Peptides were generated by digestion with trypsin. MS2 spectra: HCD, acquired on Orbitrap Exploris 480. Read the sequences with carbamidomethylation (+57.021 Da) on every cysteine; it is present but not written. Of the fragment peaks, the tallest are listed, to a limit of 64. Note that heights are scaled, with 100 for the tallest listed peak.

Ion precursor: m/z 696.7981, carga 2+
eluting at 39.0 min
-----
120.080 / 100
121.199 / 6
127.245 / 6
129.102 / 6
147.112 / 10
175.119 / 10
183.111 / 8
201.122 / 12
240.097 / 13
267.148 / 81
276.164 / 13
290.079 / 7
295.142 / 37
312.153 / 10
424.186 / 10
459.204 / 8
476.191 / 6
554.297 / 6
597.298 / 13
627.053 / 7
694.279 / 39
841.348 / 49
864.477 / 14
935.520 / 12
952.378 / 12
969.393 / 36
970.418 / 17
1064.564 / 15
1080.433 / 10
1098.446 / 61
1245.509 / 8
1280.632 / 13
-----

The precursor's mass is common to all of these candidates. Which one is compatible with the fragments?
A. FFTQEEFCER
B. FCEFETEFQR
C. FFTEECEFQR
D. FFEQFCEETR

D, which is FFEQFCEETR. Matched ions (b and y): 4 for A, 2 for B, 4 for C and 9 for D.

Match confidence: 99%
Peak assignments: 120.080 (imm. F), 175.119 (y1), 267.148 (a2), 276.164 (y2), 290.079 (int CE), 295.142 (b2), 424.186 (b3), 476.191 (y7-H2O(2+)), 694.279 (y5), 841.348 (y6), 952.378 (y7-NH3), 969.393 (y7), 1080.433 (y8-H2O), 1098.446 (y8), 1245.509 (y9)